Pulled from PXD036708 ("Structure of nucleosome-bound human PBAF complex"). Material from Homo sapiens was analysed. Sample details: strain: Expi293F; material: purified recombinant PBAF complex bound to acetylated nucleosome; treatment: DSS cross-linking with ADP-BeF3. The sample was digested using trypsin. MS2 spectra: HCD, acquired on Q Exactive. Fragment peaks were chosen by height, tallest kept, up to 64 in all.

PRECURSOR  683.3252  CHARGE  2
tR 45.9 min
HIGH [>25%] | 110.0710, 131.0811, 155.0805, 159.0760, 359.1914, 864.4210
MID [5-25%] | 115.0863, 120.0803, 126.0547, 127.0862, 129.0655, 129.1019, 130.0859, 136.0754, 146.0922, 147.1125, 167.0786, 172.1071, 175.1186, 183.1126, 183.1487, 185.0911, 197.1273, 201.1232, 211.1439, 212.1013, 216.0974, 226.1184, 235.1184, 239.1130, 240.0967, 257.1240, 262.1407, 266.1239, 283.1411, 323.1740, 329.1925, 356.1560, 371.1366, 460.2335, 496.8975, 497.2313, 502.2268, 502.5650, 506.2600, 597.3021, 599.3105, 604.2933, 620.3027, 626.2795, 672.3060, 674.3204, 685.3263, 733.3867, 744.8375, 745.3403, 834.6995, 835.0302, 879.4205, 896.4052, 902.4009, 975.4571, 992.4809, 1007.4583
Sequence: SASQQMLNFPDK (confidence 99%)
Modifications: none | Calculated mass: 1364.6395 Da | Error: -2.6 ppm | Bonds covered: 9 of 11 | Taxon: Homo sapiens | Neutral mass: 1364.636 Da | Stretches of unproven order: S1-A2, S3-Q4
Marked peaks: 147.11 y1, 262.14 y2, 359.19 y3, 506.26 y4, 620.30 y5, 733.39 y6, 864.42 y7, 992.48 y8, 604.29 y10 2+, 159.08 b2, 502.23 b5, 1007.46 b9, 129.10 y1-H2O, 130.09 y1-NH3, 975.46 y8-NH3, 356.16 b4-H2O, 131.08 a2, 674.32 parent-H2O 2+, 120.08 imm. F